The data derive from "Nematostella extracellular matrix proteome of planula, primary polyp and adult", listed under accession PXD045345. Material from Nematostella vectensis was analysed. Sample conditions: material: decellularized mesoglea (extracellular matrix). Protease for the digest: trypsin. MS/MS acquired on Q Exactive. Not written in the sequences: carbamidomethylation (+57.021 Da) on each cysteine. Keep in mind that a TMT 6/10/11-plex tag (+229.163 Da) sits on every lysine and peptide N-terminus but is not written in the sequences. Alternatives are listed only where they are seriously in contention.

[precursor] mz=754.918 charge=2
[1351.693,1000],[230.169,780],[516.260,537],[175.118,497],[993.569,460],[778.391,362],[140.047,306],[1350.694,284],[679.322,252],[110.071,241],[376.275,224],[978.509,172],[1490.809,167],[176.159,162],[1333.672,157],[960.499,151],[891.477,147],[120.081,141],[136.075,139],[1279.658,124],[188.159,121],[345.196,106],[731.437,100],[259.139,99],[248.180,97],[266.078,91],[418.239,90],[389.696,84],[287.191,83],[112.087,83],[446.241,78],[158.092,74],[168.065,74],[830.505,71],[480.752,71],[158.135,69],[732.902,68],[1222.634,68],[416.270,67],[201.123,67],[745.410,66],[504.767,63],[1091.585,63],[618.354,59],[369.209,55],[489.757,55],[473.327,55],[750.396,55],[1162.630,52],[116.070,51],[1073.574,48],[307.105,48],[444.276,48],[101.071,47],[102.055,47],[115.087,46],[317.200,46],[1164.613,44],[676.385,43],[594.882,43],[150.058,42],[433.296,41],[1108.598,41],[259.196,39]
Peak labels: y1 +R at 175.118 | y4 +AAT at 418.239 | y6 +SI at 618.354 | y7 +I at 731.437 | y8 +V at 830.505 | y9 +Y at 993.569 | y10 +D at 1108.598 | y11 +N at 1222.634 | b1 +G at 287.191 | b3 +ND at 516.260 | b4 +Y at 679.322 | b5 +V at 778.391 | b6 +I at 891.477 | b7 +S at 978.509 | b8 +I at 1091.585 | b9 +A at 1162.630 | y1-NH3 at 158.092 | y2-NH3 at 259.139 | b7-H2O at 960.499 | b8-H2O at 1073.574 | a1 at 259.196 | a5 at 750.396 | immonium R-NH3 at 112.087 | immonium Y at 136.075 | intact tag at 230.169
Proposed peptide: GNDYVISIAATR (0.99)
Chemical formula: C63[13C]4H110N17[15N]O21
Calculated monoisotopic mass: 1507.8197 Da
Share of listed intensity explained: 49%
Bonds covered: 10 of 11
Order not fixed by the main ion series: A10-T11